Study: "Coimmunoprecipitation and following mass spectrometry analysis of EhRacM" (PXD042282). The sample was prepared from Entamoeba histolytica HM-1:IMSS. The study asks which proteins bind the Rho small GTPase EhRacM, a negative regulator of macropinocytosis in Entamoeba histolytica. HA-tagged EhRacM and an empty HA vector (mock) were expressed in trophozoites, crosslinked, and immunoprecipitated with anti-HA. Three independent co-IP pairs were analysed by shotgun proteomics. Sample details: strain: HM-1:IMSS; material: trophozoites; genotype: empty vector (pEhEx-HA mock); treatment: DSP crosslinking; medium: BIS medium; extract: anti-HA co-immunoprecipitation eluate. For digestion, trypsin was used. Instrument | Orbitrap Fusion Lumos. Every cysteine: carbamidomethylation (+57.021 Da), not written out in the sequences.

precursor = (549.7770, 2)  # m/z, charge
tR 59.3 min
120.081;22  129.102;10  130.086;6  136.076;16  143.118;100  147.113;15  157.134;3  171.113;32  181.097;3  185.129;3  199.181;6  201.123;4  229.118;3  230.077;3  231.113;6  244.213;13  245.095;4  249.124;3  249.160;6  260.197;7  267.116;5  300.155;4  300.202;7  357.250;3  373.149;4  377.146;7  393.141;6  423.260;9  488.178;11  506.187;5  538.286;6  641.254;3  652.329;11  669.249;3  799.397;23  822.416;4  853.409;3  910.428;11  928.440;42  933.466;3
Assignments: y1 +K 147.113 | y2 +L 260.197 | y3 +Y 423.260 | y4 +D 538.286 | y5 +N 652.329 | y6 +F 799.397 | y7 +E 928.440 | b2 +AV 171.113 | b3 +E 300.155 | y1-H2O 129.102 | y1-NH3 130.086 | y7-H2O 910.428 | a2 143.118 | int(VE-CO) 201.123 | int(VE) 229.118 | int(ND) 230.077 | int(FND) 377.146 | int(NDY) 393.141 | int(EFND) 506.187 | Imm-F 120.081 | Imm-Y 136.076
Sequence: AVEFNDYLK
Certainty: near certain
Theoretical neutral mass: 1097.5393 Da; Explained intensity: 79%; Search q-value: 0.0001; Precursor neutral mass: 1097.539 Da